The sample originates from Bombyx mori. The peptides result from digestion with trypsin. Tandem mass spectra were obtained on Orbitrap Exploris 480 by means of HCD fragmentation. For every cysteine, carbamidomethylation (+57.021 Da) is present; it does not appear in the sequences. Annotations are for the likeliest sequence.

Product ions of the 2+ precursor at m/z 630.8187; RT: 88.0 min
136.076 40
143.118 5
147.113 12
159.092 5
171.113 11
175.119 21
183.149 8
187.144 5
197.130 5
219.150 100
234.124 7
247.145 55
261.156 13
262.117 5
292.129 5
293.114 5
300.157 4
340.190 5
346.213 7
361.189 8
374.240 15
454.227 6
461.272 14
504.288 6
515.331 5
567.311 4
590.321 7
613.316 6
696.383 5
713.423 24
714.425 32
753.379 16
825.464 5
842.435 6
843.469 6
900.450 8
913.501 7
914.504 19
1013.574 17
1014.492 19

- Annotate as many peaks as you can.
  {"a2": 219.150, "b2": 247.145, "imm. Y": 136.076, "y9": 1014.492, "y7": 753.379, "y4": 374.240, "y5": 461.272, "y3": 261.156, "y1": 147.113, "internal LG": 171.113, "b3": 361.189, "y8": 900.450, "y6": 590.321, "internal NF-CO": 234.124, "internal NF": 262.117, "internal LG-CO": 143.118, "internal YE": 293.114}

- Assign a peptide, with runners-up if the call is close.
  * FVNFYESLGGK 0.99

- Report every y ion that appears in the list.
  y1, y3, y4, y5, y6, y7, y8 and y9.

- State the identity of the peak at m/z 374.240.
  m/z 374.240: y4, the last 4 residues (LGGK), charge 1+.

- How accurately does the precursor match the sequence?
  m/z (calc) = 630.8166; error = +3.3 ppm.